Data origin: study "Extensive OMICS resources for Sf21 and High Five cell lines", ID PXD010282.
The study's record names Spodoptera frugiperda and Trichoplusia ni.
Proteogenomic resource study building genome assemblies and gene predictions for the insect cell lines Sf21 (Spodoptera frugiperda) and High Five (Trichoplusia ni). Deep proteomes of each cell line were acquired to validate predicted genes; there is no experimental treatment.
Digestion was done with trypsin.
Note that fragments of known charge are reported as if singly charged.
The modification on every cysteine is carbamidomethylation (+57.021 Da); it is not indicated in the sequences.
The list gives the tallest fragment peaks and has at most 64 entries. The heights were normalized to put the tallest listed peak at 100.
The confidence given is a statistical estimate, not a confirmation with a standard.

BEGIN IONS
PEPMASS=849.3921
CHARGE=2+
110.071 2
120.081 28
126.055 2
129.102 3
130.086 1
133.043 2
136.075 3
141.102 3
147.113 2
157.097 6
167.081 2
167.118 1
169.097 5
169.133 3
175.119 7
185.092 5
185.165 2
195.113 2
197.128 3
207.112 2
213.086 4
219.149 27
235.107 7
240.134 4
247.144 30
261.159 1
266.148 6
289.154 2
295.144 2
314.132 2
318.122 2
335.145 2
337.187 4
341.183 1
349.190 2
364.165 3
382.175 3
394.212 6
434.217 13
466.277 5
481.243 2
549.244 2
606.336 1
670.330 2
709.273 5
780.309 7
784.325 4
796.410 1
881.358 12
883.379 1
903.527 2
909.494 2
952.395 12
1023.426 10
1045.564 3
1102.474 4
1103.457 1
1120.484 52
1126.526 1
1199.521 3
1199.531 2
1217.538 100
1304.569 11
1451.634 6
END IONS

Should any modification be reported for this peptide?
No, none to report.

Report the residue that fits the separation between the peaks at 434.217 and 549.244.
A residue mass of 115.027, that of aspartate (D), matches the observed gap of 115.027.

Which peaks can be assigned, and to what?
175.12 y1; 335.15 y2; 434.22 y3; 549.24 y4; 709.27 y5; 780.31 y6; 881.36 y7; 952.40 y8; 1023.43 y9; 1120.48 y10; 1217.54 y11; 1304.57 y12; 1451.63 y13; 247.14 b2; 394.21 b3; 481.24 b4; 318.12 y2-NH3; 1102.47 y10-H2O; 1103.46 y10-NH3; 1199.53 y11-H2O; 219.15 a2; 141.10 int(PA-CO); 157.10 int(SP-CO); 167.08 int(SP-H2O); 167.12 int(PP-CO); 169.10 int(PA); 185.09 int(SP); 195.11 int(PP); 207.11 int(FS-CO); 235.11 int(FS); 240.13 int(PAA); 266.15 int(PPA); 295.14 int(FF); 337.19 int(PPAA); 341.18 int(PAAT); 364.17 int(FFS-H2O); 382.18 int(FFS); 120.08 imm F; 133.04 imm C(cam)

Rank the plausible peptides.
VFFSPPAATACDVCR
Reliability: 0.99
Close rivals: none in contention